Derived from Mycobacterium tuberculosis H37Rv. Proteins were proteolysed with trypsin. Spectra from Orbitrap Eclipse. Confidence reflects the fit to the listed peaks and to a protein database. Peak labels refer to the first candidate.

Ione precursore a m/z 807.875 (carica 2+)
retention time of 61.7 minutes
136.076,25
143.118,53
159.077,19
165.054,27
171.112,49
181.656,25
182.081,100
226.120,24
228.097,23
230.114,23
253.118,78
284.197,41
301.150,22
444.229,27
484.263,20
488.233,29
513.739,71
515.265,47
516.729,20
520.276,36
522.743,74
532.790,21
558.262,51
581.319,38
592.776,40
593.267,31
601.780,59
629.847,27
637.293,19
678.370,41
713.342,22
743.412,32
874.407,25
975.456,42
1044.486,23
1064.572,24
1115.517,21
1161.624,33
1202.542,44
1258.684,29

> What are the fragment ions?
182.081 -> y1 | 253.118 -> y2 | 171.112 -> b2 | 284.197 -> b3 | 444.229 -> b4 | 515.265 -> b5 | 874.407 -> b9 | 975.456 -> b10 | 1044.486 -> b11-H2O | 1115.517 -> b12-H2O | 1202.542 -> b13-H2O | 143.118 -> a2 | 230.114 -> int ASA | 301.150 -> int ASAA | 136.076 -> imm Y

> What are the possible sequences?
AVLC(+57.02)ASTGNTSASAAAY
Match confidence: very high

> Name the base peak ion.
m/z 182.081 is assigned as y1, that is, the last residue (Y), charge 1+.